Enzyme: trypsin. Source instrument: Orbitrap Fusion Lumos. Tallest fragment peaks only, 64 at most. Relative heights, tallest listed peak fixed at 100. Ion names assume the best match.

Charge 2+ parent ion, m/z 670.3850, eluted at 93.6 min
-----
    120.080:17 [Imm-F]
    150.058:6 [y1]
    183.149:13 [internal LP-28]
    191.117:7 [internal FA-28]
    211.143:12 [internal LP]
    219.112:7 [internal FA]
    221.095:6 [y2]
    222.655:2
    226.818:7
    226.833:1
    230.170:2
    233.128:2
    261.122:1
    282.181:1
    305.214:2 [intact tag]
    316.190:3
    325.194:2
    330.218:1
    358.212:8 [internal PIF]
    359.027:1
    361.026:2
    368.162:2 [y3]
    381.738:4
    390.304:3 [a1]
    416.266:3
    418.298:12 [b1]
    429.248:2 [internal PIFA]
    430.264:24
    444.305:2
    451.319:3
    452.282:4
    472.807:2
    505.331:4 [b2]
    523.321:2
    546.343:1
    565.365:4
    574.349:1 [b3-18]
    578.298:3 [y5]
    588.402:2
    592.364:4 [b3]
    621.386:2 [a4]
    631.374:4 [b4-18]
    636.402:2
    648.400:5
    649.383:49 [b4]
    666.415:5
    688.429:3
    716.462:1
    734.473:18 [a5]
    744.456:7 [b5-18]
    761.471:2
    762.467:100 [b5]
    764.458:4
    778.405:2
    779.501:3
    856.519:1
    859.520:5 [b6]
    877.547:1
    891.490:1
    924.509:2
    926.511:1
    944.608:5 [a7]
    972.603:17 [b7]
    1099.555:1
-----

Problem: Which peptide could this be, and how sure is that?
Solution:
- [TMTpro]-ISSGLPIFAM (99%)

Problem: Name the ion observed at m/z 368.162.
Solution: mz=368.162; ion=y3; description=the last 3 residues (FAM), charge 1+

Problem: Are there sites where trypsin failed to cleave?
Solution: None were missed.

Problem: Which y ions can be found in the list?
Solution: y1, y2, y3 and y5.